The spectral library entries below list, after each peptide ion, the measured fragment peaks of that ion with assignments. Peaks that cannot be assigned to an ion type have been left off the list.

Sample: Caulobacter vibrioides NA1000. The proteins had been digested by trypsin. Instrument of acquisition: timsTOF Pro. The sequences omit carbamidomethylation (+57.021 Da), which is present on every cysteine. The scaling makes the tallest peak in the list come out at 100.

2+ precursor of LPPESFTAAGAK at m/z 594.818
1. 308.195 2 = b(3)
2. 346.205 3 = y(4)
3. 409.245 3 = a(4)
4. 437.235 3 = b(4)
5. 441.224 3 = y(9)^2+
6. 489.745 13 = y(10)^2+
7. 529.275 2 = y(11)-18^2+
8. 665.361 2 = y(7)
9. 752.388 19 = y(8)
10. 864.423 2 = y(9)-17
11. 881.436 8 = y(9)
12. 978.488 79 = y(10)
13. 1075.543 100 = y(11)
Certainty: 99%

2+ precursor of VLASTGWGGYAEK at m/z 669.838
1. 213.160 31 = b(2)
2. 276.160 9 = y(2)
3. 284.197 27 = b(3)
4. 347.191 7 = y(3)
5. 405.696 5 = y(7)^2+
6. 454.265 8 = b(5)-18
7. 484.727 6 = y(9)^2+
8. 519.738 9 = y(10)-17^2+
9. 529.299 7 = b(6)
10. 554.756 9 = y(11)-18^2+
11. 563.763 5 = y(11)^2+
12. 567.279 28 = y(5)
13. 624.301 84 = y(6)
14. 772.400 8 = b(8)
15. 810.379 33 = y(7)
16. 867.399 100 = y(8)
17. 968.447 42 = y(9)
18. 1037.456 9 = y(10)-18
19. 1055.484 41 = y(10)
20. 1126.526 68 = y(11)
21. 1221.582 19 = y(12)-18
22. 1338.665 40 = parent
Certainty: 99%

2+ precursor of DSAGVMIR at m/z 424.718
1. 271.177 20 = y(2)-17
2. 288.202 52 = y(2)
3. 313.113 34 = b(4)-18
4. 402.223 24 = y(3)-17
5. 419.242 100 = y(3)
6. 518.318 36 = y(4)
7. 575.332 75 = y(5)
Certainty: 90%
Could also be: DASGVMIR (10%)